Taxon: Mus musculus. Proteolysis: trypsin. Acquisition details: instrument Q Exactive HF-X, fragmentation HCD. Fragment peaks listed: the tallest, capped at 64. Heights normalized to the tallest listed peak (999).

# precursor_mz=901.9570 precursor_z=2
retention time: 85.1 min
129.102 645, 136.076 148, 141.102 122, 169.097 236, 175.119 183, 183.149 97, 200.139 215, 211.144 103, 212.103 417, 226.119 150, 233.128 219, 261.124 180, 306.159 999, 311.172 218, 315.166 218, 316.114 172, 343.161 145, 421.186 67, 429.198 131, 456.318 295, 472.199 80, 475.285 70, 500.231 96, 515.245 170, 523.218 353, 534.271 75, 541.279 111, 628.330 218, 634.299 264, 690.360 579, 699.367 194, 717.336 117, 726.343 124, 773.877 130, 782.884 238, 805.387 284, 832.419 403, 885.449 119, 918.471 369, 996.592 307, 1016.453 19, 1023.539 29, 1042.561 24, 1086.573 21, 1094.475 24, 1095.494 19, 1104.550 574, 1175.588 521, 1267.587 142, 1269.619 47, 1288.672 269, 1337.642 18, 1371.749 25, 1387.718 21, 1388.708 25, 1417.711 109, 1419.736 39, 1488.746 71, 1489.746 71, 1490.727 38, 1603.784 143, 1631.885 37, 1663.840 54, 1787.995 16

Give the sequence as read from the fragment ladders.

Since the precursor at m/z 901.9570 has charge 2+, its neutral mass is 1801.899 Da.

Start at 19.018 (water plus a proton) and follow the y series from the C-terminus:
y1 175.119: +156.101 = R
y2 306.159: +131.040 = M
y3 421.186: +115.027 = D
y4 534.271: +113.085 = L/I
y ion 690.360: +156.089 = possibly R, or G + V
y ion 805.387: +115.027 = D
y ion 918.471: +113.084 = L/I
y ion 1104.550: +186.079 = W
y ion 1175.588: +71.038 = A
y ion 1288.672: +113.084 = L/I
y ion 1417.711: +129.039 = E
y ion 1488.746: +71.035 = A
y ion 1603.784: +115.038 = D
From the last y ion up to MH+: 199.12 = possibly A + K

b fragments, read from the N-terminus, starting with one proton (1.007):
b2 200.139: +199.132 = possibly A + K
b3 315.166: +115.027 = D
b5 515.245: +200.079 = possibly A + E, or C + P
b6 628.330: +113.085 = L/I
b7 699.367: +71.037 = A
b8 885.449: +186.082 = W

Result: [gap 199.132]DAELAWLD[gap 156.089]LDMR, incomplete where a mass is shown. L is written for L/I.

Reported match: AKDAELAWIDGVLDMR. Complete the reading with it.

AK accounts for the 199.132 gap (calc. 199.132).
GV accounts for the 156.089 gap (calc. 156.090).
Its calculated mass is 1801.903 Da, and the precursor gives 1801.899.

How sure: 0.99
Explained peaks: 175.119 is y1 | 200.139 is b2 | 306.159 is y2 | 315.166 is b3 | 316.114 is internal-DAE | 421.186 is y3 | 429.198 is internal-DAEL | 515.245 is b5 | 534.271 is y4 | 628.330 is b6 | 690.360 is y6 | 699.367 is b7 | 805.387 is y7 | 885.449 is b8 | 918.471 is y8 | 1104.550 is y9 | 1175.588 is y10 | 1288.672 is y11 | 1417.711 is y12 | 1488.746 is y13 | 1489.746 is y13 13C | 1603.784 is y14
Further peaks fit a co-eluting peptide: RQGPPHINHDDPSLVPNVPYFDLPAGLMAPLVK (4+, m/z 901.97): 456.318 is y4 | 996.592 is y10 | 1267.587 is b11 | 1631.885 is y15 | 1663.840 is b15